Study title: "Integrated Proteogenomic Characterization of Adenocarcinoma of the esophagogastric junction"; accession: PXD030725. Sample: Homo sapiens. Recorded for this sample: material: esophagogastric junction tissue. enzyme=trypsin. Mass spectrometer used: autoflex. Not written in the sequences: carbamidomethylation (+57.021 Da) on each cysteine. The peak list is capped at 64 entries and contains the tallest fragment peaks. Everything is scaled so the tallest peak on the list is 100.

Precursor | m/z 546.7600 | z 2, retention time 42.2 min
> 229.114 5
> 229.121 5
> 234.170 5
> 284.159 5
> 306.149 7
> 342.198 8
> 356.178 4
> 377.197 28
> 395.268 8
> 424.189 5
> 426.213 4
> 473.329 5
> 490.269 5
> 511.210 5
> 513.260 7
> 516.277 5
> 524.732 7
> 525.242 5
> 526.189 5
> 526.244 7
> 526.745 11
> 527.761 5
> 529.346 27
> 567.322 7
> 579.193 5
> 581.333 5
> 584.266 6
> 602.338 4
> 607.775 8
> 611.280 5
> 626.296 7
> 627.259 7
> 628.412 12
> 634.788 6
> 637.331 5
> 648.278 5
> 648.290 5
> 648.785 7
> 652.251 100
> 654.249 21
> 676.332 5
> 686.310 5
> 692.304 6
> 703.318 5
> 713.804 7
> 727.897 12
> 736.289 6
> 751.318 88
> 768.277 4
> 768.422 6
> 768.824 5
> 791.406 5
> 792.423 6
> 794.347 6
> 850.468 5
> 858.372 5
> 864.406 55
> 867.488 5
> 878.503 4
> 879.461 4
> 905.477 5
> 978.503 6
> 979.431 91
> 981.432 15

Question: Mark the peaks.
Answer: 377.20 = y3 +AMR, 652.25 = y5 +CD, 751.32 = y6 +V, 864.41 = y7 +L, 979.43 = y8 +D, 229.12 = b2 +ID, 342.20 = b3 +L, 424.19 = y7-NH3^2+

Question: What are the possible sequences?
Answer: IDLVCDAMR
Estimated confidence: 99%

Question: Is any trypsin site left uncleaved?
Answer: Missed cleavages: none.

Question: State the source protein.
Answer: Elongator complex protein 1 (ELP1, O95163), residues 816 to 824.

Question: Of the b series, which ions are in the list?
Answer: b2 and b3.

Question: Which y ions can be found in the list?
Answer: y3, y5, y6, y7 and y8.